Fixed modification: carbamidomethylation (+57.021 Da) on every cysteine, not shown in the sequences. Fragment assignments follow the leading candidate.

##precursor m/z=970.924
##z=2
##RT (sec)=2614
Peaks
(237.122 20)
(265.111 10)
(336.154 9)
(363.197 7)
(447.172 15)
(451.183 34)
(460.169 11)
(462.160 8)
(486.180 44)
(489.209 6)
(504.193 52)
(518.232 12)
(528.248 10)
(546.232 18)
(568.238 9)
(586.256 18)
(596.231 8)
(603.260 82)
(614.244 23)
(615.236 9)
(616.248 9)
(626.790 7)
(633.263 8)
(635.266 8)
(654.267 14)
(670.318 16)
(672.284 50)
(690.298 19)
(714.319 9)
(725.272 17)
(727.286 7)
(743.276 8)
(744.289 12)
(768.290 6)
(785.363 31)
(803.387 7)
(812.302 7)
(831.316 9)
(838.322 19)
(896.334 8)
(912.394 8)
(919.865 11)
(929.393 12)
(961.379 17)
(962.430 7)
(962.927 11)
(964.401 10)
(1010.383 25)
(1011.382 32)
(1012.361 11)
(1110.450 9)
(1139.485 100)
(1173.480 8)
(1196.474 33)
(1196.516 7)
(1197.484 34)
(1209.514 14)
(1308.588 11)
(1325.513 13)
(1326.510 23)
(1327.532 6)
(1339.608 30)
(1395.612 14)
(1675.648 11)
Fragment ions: 363.197 is y(3)+, 546.232 is b(5)+, 633.263 is b(6)+, 714.319 is b(7)-H2O+, 964.401 is y(8)+, 1209.514 is y(11)+, 1308.588 is y(12)+, 1395.612 is y(13)+
First choice: SSQGWSVSASDNWGETSR [probable]
Modifications: none
Explained intensity: 8%
Cleavages seen: 5 of 17
Species: Homo sapiens
Observed mass: 1939.833 Da
Stretches of unproven order: S1-W5, S8-S10, D11-E15, T16-R18

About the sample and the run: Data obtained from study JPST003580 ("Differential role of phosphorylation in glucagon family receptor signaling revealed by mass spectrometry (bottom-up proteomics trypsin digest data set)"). The sample is from Homo sapiens. Experimental condition: strain: FreeStyle 293-F; material: cells; treatment: biotinylated GCGR agonist; dose: 1 µM; time: 10 min. enzyme=trypsin.